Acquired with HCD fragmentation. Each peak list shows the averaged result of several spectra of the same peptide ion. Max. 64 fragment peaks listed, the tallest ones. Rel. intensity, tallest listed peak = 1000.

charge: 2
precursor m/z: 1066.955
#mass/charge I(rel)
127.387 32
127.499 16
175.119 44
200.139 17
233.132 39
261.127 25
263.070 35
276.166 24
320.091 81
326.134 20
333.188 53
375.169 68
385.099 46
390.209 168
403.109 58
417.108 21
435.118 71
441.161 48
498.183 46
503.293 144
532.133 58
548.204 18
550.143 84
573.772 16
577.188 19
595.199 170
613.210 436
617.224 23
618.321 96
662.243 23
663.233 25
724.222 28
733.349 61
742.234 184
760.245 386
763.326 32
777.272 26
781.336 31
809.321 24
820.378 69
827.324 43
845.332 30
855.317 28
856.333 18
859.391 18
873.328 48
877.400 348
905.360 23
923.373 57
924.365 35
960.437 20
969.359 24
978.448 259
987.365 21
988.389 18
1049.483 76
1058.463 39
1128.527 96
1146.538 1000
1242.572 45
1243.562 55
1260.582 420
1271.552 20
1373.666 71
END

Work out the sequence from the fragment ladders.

The precursor ion at m/z 1066.955 carries charge 2+, so its neutral mass is 2131.895 Da.

Starting from water plus a proton (19.018), the y series reads from the C-terminus:
y1 175.119: +156.101 = R
y2 276.166: +101.047 = T
y3 333.188: +57.022 = G
y4 390.209: +57.021 = G
y5 503.293: +113.084 = L/I
y6 618.321: +115.028 = D
y7 733.349: +115.028 = D
y8 820.378: +87.029 = S
y9 877.400: +57.022 = G
y10 978.448: +101.048 = T
y11 1049.483: +71.035 = A
y12 1146.538: +97.055 = P
y13 1260.582: +114.044 = N
y14 1373.666: +113.084 = L/I
Remainder from the last y ion to MH+: 759.24 = a stretch that the mass alone does not identify

b series read N-terminus first; origin at a proton (1.007):
b? 326.134: +325.127 = a stretch that the mass alone does not identify
b? 441.161: +115.027 = D
b? 498.183: +57.022 = G
b? 613.210: +115.027 = D
b? 760.245: +147.035 = M(+15.99)
b? 873.328: +113.083 = L/I
b? 987.365: +114.037 = N

What the steps support is <325.127>DGDM[Oxidation]LNPATGSDDLGGTR; they leave the rest open. Any L could be I.

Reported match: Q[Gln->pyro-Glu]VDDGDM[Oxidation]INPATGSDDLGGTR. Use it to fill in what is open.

Q[Gln->pyro-Glu]VD weighs 325.127, for the gap of 325.127.
Its calculated mass is 2131.896 Da, and the precursor gives 2131.895.

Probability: 99%
Labelled peaks:
m/z 175.119: y1
m/z 233.132: internal M[Oxidation]I-CO
m/z 261.127: internal M[Oxidation]I
m/z 263.070: internal DM[Oxidation]
m/z 276.166: y2
m/z 320.091: internal GDM[Oxidation]
m/z 326.134: b3
m/z 333.188: y3
m/z 375.169: internal M[Oxidation]IN
m/z 390.209: y4
m/z 403.109: internal DDGD
m/z 435.118: internal DGDM[Oxidation]
m/z 441.161: b4
m/z 498.183: b5
m/z 503.293: y5
m/z 573.772: y12^2+
m/z 595.199: b6-H2O
m/z 613.210: b6
m/z 618.321: y6
m/z 733.349: y7
m/z 742.234: b7-H2O
m/z 760.245: b7
m/z 809.321: b8-CH4SO
m/z 820.378: y8
m/z 845.332: a8
m/z 855.317: b8-H2O
m/z 856.333: b8-H2O 13C
m/z 859.391: y9-H2O
m/z 873.328: b8
m/z 877.400: y9
m/z 923.373: b9-CH4SO
m/z 924.365: b9-CH4SO 13C
m/z 960.437: y10-H2O
m/z 969.359: b9-H2O
m/z 978.448: y10
m/z 987.365: b9
m/z 1049.483: y11
m/z 1128.527: y12-H2O
m/z 1146.538: y12
m/z 1242.572: y13-H2O
m/z 1243.562: y13-NH3
m/z 1260.582: y13
m/z 1373.666: y14